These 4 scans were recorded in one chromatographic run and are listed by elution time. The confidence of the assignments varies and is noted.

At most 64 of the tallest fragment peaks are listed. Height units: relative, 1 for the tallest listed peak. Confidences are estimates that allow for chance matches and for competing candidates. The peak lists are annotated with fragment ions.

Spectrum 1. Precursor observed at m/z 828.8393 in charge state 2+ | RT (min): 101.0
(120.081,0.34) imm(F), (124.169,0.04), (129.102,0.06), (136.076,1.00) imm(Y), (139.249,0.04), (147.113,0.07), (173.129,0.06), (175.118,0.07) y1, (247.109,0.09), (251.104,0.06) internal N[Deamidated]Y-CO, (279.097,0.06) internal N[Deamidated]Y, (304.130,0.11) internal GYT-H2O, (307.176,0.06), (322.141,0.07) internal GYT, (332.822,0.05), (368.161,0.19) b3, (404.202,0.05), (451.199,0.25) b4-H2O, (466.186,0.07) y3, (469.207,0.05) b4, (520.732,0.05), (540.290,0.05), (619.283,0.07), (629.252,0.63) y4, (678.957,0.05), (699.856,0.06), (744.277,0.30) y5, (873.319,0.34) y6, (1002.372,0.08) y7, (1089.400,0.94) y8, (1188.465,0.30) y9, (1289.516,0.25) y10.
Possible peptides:
- FGYTVSEEN[Deamidated]YMC[Carbamidomethyl]R (99%)
Molecular formula: C71H101N17O25S2 | Calculated mass: 1655.6596 Da | Precursor mass error: +2.7 ppm | Source protein: Glucosamine 6-phosphate N-acetyltransferase (GNPNAT1, Q96EK6) | Protein positions: 168-180 | Species: Homo sapiens

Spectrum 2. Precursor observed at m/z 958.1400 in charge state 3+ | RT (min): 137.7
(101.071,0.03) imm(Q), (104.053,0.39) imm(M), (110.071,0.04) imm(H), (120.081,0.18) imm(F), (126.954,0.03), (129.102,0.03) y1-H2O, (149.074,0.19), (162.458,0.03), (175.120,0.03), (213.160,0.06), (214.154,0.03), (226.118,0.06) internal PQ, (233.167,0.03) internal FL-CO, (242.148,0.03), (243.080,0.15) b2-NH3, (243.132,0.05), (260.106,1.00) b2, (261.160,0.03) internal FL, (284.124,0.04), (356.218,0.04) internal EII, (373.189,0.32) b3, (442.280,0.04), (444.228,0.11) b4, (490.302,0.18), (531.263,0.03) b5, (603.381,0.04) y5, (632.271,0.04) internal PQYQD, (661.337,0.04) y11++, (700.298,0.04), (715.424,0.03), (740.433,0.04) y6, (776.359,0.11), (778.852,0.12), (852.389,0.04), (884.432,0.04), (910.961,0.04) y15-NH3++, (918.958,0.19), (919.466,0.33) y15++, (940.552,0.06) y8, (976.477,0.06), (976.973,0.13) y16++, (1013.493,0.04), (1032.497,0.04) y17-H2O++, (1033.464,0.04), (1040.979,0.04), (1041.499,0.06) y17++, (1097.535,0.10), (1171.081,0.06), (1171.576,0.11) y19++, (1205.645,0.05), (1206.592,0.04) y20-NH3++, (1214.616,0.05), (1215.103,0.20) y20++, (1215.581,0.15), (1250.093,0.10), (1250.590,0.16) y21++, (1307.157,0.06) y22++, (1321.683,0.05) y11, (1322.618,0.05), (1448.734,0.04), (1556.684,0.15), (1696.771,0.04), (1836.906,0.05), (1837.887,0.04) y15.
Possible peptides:
- MQLASFLEDPQYQDQ[Deamidated]HSLHTEIIK (80%)
- MQLASFLEDPQYQDQHSLHTEIIK at M+1 (5%)
Source protein: RAB11-binding protein RELCH (RELCH, Q9P260) | Protein positions: 1045-1068 | Species: Homo sapiens

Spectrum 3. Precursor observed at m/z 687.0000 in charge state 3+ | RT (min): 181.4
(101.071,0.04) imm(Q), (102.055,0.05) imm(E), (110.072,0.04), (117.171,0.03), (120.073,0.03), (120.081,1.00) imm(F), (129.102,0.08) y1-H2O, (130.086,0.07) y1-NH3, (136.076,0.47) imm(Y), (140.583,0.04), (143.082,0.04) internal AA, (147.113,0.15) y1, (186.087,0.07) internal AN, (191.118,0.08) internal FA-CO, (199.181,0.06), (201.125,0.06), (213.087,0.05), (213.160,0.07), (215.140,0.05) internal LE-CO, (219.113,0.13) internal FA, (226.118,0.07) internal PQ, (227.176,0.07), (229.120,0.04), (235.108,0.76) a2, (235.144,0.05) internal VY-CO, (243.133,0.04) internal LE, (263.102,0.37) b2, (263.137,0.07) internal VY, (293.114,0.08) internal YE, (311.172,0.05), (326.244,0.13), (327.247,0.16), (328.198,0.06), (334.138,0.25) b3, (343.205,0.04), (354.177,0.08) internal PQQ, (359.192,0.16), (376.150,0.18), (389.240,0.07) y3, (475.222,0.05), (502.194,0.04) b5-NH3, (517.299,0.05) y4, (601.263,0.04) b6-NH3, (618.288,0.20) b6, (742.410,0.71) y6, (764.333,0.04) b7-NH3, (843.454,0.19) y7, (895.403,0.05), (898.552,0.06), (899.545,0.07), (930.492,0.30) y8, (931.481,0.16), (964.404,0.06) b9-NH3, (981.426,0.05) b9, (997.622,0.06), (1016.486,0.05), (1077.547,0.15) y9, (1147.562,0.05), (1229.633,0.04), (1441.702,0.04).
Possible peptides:
- DFAANVYEAFSTPQQLEK at M+1 (90%)
Molecular formula: C93H136N22O31 | Calculated mass: 2056.9742 Da | Source protein: Peroxisomal biogenesis factor 3 (PEX3, P56589) | Protein positions: 356-373 | Species: Homo sapiens

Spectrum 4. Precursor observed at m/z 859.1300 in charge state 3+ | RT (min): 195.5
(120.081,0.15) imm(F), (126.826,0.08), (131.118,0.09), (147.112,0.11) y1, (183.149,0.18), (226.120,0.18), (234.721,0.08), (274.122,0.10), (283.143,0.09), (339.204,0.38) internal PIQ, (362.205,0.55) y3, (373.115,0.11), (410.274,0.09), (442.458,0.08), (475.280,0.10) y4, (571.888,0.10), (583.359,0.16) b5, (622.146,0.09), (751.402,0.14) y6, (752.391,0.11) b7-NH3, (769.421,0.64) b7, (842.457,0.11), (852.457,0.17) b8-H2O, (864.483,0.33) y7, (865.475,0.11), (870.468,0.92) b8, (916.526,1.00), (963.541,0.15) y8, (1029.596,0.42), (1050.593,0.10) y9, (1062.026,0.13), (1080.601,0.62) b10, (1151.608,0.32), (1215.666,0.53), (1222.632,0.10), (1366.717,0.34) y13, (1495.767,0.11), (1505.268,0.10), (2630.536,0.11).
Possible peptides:
- RAELLGETPIQGSATSVLEFLSQK at M+1 (70%)
- RAELLGETPIQ[Deamidated]GSATSVLEFLSQK (20%)
Source protein: G patch domain-containing protein 1 (GPATCH1, Q9BRR8) | Protein positions: 418-441 | Species: Homo sapiens

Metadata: This one is from Homo sapiens. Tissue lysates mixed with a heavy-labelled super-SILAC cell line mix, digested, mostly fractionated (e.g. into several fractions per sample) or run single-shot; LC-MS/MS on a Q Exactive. Sample details: strain: MCF7; material: cell line. Protease for the digest: trypsin. Precursors were fragmented using HCD.